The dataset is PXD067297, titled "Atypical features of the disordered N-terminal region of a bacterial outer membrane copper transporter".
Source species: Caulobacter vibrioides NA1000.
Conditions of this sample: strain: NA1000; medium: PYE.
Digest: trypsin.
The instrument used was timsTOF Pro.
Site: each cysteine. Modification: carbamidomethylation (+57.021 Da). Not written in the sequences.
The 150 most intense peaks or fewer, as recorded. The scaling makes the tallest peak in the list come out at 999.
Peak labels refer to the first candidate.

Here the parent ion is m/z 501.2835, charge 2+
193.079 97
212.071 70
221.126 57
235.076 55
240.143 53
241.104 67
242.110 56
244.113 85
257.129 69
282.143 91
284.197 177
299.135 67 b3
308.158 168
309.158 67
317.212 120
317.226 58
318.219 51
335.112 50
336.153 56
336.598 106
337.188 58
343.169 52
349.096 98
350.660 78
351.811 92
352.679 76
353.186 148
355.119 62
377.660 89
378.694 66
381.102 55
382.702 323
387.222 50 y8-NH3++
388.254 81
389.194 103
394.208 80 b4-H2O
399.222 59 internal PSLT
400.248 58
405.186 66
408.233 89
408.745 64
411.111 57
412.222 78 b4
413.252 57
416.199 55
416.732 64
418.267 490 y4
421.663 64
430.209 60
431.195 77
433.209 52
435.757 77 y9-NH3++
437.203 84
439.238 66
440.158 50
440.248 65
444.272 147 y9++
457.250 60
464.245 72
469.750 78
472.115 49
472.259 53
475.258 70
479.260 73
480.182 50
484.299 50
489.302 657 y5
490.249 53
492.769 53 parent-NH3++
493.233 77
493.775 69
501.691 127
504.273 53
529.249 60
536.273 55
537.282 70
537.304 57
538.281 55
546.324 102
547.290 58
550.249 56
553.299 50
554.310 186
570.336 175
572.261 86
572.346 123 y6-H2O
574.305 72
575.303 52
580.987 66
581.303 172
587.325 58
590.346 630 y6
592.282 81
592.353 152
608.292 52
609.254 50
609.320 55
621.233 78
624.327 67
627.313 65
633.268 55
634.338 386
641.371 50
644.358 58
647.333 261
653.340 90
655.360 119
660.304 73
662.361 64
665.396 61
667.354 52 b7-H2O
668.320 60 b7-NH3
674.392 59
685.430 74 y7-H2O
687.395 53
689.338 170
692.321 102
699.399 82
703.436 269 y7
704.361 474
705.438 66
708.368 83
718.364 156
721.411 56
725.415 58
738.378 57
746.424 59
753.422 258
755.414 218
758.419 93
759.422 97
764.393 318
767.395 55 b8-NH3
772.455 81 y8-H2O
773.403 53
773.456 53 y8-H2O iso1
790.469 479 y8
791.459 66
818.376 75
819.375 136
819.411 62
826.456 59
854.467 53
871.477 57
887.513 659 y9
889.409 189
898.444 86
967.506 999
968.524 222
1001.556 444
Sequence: NPSLTATVAK
Assignment confidence: almost certain
Mods: none | Formula: C43H76N12O15 | Precursor error: -2.9 ppm | Explained intensity: 25% | Bond coverage: 6 of 9 | Source protein: Uncharacterized protein (CCNA_03673, A0A0H3CFL5) | Residues whose order the peaks leave open: T7-K10